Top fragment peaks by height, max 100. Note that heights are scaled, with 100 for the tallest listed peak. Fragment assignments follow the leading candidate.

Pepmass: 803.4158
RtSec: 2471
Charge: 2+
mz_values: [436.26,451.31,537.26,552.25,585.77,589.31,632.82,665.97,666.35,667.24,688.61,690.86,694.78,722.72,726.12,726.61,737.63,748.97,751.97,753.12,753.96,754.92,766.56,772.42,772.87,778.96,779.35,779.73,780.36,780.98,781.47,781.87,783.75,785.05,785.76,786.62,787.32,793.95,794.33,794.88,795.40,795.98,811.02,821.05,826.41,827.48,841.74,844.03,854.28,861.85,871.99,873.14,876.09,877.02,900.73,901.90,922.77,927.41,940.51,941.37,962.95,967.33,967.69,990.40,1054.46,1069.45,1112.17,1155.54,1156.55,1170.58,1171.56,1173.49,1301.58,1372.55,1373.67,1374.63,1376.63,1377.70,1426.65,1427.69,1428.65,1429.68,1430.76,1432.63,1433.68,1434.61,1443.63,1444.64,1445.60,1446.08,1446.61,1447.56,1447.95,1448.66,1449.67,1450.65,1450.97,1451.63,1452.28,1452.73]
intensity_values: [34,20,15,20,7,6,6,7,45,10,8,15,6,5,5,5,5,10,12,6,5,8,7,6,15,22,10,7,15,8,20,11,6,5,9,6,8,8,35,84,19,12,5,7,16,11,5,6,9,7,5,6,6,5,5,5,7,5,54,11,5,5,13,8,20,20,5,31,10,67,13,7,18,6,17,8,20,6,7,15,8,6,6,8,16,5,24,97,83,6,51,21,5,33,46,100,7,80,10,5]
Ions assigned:
m/z 451.31: y1+ +K(+304.21)
m/z 552.25: y2+ +T
m/z 826.41: y4+ +C(+57.02)N
m/z 940.51: y5+ +N
m/z 1069.45: y6+ +E
m/z 1170.58: y7+ +T
m/z 585.77: y7++
m/z 436.26: b1+ +(+304.21)-M
m/z 537.26: b2+ +T
m/z 780.36: b4+ +EN
m/z 1054.46: b6+ +C(+57.02)N
m/z 1155.54: b7+ +T
m/z 666.35: b3+ or y3+
m/z 794.88: precursor-H2O++
m/z 941.37: y5+ isotope
m/z 1156.55: b7+ isotope
m/z 1171.56: y7+ isotope
Likeliest peptide: (+304.21)-MTENC(+57.02)NTK(+304.21) [almost certain]
Modifications: a TMTpro tag on the N-terminus, carbamidomethylation on C5 and a TMTpro tag on K8; Chemical formula: C53[13C]14H114N14[15N]4O22S2; Calculated monoisotopic mass: 1604.8148 Da; Explained intensity: 29%; Bonds covered: 6 of 7; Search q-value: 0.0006; Precursor neutral mass: 1604.817 Da; Residues whose order the peaks leave open: C5-N6

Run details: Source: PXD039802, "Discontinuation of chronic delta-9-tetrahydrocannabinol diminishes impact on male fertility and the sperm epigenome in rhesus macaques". Taxonomy: Macaca mulatta. Experimental condition: run type: fraction series; material: seminal fluid; mixed conditions: pre-THC, moderate THC, heavy THC and post-discontinuation samples plus pooled reference. Proteins were cut into peptides with trypsin. MS/MS acquired on Orbitrap Fusion. Low-resolution MS/MS; allow 0.5 m/z on fragment masses.